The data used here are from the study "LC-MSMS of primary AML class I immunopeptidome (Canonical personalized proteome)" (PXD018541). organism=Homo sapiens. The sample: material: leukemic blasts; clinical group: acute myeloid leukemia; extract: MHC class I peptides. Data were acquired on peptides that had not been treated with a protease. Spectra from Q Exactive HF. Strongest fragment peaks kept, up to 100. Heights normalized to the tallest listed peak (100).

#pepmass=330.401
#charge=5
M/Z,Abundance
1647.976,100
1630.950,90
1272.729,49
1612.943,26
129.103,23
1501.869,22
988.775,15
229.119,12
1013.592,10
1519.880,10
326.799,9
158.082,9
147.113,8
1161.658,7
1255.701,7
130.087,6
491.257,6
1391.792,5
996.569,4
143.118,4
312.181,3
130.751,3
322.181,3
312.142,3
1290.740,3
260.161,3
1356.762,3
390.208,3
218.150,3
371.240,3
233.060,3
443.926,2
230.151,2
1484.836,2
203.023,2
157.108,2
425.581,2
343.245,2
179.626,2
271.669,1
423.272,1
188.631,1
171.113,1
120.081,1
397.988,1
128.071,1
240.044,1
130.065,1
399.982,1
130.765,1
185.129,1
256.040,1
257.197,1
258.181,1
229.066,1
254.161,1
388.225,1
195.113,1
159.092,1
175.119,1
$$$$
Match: RRWMVRKMKTKK [90%]
Chemical formula: C72H130N26O14S2
Theoretical neutral mass: 1646.9701 Da
Explained intensity: 50%
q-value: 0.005
Protein: U3 small nucleolar RNA-associated protein NOL7 (NOL7, Q9UMY1)
Position in protein: 246-257
Precursor neutral mass: 1646.969 Da
Order not shown by the fragments: W3-K7, M8-K9, T10-K11
Peak assignments: 147.113: y1; 188.631: y3^2; 157.108: b2^2; 1013.592: b7; 1272.729: b9; 1501.869: b11; 129.103: y1-H2O; 130.087: y1-NH3; 257.197: y2-H2O; 258.181: y2-NH3; 179.626: y3-H2O^2; 996.569: b7-NH3; 1255.701: b9-NH3; 1484.836: b11-NH3; 326.799: parent-H2O^5; 1647.976: parent; 159.092: Imm-W